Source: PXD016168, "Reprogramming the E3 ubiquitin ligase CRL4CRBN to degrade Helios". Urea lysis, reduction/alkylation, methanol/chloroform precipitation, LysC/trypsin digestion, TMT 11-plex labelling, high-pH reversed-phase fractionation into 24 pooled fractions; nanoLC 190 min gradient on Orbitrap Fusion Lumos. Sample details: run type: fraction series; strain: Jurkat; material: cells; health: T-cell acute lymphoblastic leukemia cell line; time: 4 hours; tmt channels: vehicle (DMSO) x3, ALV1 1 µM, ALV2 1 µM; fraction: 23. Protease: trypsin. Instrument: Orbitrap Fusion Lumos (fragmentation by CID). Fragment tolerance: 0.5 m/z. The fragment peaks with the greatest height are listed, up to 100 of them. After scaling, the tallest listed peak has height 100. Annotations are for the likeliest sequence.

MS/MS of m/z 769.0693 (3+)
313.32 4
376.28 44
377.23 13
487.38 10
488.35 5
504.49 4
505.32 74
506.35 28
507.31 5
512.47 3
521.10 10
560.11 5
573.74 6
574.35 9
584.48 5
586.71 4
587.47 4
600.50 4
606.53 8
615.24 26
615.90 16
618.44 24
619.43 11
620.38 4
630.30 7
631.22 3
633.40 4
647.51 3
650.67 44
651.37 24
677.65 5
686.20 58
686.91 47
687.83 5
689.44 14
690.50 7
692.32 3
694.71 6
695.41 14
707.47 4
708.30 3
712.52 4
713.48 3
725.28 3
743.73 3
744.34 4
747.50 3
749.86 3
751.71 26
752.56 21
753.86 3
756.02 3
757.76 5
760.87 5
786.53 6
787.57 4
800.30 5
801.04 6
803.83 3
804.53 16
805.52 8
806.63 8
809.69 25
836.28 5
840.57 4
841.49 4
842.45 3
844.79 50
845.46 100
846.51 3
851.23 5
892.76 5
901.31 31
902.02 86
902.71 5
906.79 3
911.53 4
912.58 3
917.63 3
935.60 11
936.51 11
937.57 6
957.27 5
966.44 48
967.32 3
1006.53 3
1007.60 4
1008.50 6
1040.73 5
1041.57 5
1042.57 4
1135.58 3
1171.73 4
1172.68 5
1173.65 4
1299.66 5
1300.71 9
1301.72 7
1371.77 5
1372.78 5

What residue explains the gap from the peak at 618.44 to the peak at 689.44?
A gap of 71.00 fits alanine (A), residue mass 71.04.

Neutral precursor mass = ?
Using (m/z − 1.00728) × 3, the mass is 2304.186 Da.

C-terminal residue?
K (lysine).

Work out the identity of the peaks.
505.32: y2, 686.20: b12²⁺, 844.79: b15²⁺, 376.28: y1, 650.67: b11²⁺, 901.31: b16²⁺, 506.35: y2 13C, 615.24: b10²⁺, 751.71: b13²⁺, 618.44: y3, 804.53: y5, 689.44: y4, 695.41: b5-NH3, 377.23: y1 13C, 935.60: y6, 619.43: y3 13C, 487.38: y2-H2O, 805.52: y5 13C, 690.50: y4 13C, 584.48: b4, 1299.66: b11, 633.40: y10²⁺, 1171.73: b9, 712.52: b5, 840.57: b6, 911.53: b7, 1006.53: y7

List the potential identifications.
(+229.16)-GPSIQQAEMGAAMDALEK(+229.16) - firm

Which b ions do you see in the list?
b4, b5, b6, b7, b9, b10, b11, b12, b13, b15 and b16.

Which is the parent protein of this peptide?
Ribonuclease 3 (DROSHA, Q9NRR4), residues 1314 to 1331.